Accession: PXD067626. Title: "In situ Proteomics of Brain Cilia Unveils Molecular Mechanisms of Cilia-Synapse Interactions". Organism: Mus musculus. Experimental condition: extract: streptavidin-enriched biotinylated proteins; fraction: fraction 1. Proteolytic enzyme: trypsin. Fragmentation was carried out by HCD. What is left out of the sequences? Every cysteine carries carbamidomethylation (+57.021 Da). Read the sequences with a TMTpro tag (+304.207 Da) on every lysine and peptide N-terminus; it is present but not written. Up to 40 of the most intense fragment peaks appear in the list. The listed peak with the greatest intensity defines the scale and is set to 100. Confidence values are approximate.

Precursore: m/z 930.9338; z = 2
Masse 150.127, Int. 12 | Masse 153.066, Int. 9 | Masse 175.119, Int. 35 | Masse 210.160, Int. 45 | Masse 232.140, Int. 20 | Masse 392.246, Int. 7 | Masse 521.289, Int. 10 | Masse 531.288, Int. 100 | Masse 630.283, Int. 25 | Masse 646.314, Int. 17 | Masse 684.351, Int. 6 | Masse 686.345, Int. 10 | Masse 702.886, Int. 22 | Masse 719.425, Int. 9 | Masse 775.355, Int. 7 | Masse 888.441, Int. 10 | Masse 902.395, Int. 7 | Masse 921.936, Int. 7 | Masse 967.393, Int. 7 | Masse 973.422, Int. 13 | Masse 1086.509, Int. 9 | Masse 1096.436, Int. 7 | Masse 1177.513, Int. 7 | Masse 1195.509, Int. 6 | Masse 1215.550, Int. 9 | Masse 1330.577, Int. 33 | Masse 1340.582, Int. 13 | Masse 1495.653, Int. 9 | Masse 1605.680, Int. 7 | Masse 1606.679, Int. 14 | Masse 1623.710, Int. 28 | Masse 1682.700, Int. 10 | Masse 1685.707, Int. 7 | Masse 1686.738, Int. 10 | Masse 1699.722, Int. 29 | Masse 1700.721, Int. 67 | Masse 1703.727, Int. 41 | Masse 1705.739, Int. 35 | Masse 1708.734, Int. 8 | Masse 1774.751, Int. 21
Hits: {"SEYCELEDGGLER": "very strong"}
Modifications: only the fixed ones
Molecular formula: C71[13C]7H122N18[15N]2O30S
Bond coverage: 8 of 12
Source protein: Epoxide hydrolase (Ephx1, Q8K2W5)
Location: 335-347
Residues the ladder does not order: C4-E5, G9-E12
Identified fragments:
Masse 150.127, Int. 12 "none" | Masse 153.066, Int. 9 "none" | Masse 175.119, Int. 35 "y1" | Masse 210.160, Int. 45 "none" | Masse 232.140, Int. 20 "none" | Masse 392.246, Int. 7 "b1" | Masse 521.289, Int. 10 "b2" | Masse 531.288, Int. 100 "y5" | Masse 630.283, Int. 25 "none" | Masse 646.314, Int. 17 "y6" | Masse 684.351, Int. 6 "b3" | Masse 686.345, Int. 10 "none" | Masse 702.886, Int. 22 "none" | Masse 719.425, Int. 9 "none" | Masse 775.355, Int. 7 "y7" | Masse 888.441, Int. 10 "y8" | Masse 902.395, Int. 7 "none" | Masse 921.936, Int. 7 "none" | Masse 967.393, Int. 7 "none" | Masse 973.422, Int. 13 "b5" | Masse 1086.509, Int. 9 "b6" | Masse 1096.436, Int. 7 "none" | Masse 1177.513, Int. 7 "y10" | Masse 1195.509, Int. 6 "none" | Masse 1215.550, Int. 9 "b7" | Masse 1330.577, Int. 33 "b8" | Masse 1340.582, Int. 13 "y11" | Masse 1495.653, Int. 9 "none" | Masse 1605.680, Int. 7 "none" | Masse 1606.679, Int. 14 "none" | Masse 1623.710, Int. 28 "none" | Masse 1682.700, Int. 10 "none" | Masse 1685.707, Int. 7 "none" | Masse 1686.738, Int. 10 "b12" | Masse 1699.722, Int. 29 "none" | Masse 1700.721, Int. 67 "none" | Masse 1703.727, Int. 41 "none" | Masse 1705.739, Int. 35 "none" | Masse 1708.734, Int. 8 "none" | Masse 1774.751, Int. 21 "none"